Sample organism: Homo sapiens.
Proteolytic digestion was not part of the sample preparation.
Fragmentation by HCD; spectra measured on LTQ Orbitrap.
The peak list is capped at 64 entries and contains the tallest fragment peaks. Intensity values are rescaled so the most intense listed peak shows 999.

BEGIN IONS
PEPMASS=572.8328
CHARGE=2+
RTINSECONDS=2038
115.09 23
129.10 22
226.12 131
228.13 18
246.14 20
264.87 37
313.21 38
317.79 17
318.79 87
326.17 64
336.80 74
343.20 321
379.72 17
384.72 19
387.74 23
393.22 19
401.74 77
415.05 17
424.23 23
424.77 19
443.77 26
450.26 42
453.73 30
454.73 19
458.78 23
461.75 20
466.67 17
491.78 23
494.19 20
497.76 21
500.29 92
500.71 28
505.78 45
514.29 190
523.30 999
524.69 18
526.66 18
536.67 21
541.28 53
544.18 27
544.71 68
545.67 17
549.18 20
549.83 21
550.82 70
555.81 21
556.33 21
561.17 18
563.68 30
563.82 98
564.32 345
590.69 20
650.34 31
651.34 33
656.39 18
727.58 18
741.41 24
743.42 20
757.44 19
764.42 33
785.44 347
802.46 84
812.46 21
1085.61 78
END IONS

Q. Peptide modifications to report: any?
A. No, there is none to report.

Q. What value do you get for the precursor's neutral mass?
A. 1143.651 Da [(m/z − 1.00728) × 2].

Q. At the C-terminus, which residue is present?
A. V (valine).

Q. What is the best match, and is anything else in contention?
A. RRFLTQPQV - 99%

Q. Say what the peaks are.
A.
246.14,y2 +QV
343.20,y3 +P
313.21,b2 +RR
802.46,b6
401.74,b6(2+)
450.26,b7(2+) +P
514.29,b8(2+) +Q
228.13,y2-H2O
326.17,y3-NH3
556.33,b4-NH3
656.39,b5-H2O
785.44,b6-NH3
393.22,b6-NH3(2+)
505.78,b8-NH3(2+)
563.82,parent-H2O(2+)
564.32,parent-NH3(2+)
226.12,QP internal

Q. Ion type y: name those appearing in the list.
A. y2 and y3.